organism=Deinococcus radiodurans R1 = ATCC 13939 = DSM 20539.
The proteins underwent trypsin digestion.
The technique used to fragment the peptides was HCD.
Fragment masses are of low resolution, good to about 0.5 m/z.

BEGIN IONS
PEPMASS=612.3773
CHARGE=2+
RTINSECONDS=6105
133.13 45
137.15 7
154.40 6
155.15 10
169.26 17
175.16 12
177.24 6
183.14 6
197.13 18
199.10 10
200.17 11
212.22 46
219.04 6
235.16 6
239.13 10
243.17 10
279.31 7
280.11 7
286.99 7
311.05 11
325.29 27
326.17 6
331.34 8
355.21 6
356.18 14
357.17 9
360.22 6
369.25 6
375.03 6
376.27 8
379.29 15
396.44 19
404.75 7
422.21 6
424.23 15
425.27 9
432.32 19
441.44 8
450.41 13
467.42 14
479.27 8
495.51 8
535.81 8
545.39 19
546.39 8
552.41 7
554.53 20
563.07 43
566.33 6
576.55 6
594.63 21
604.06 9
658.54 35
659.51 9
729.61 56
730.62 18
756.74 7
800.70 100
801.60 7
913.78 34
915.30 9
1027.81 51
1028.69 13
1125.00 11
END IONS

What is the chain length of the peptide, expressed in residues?
The peptide is 12 residues long.

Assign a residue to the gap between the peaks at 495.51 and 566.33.
Delta = 70.82; match: alanine (A) (residue mass 71.04).

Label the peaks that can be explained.
175.16 is y1 +R; 331.34 is y3 +VG; 432.32 is y4 +T; 545.39 is y5 +L; 658.54 is y6 +L; 729.61 is y7 +A; 800.70 is y8 +A; 913.78 is y9 +L; 1027.81 is y10 +N; 1125.00 is y11 +P; 563.07 is y11(2+); 197.13 is b2 +VP; 311.05 is b3 +N; 424.23 is b4 +L; 495.51 is b5 +A; 566.33 is b6 +A; 169.26 is a2; 396.44 is a4; 467.42 is a5; 546.39 is y5 iso1; 659.51 is y6 iso1; 730.62 is y7 iso1; 801.60 is y8 iso1; 1028.69 is y10 iso1

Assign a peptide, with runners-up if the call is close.
VPNLAALLTVGR, high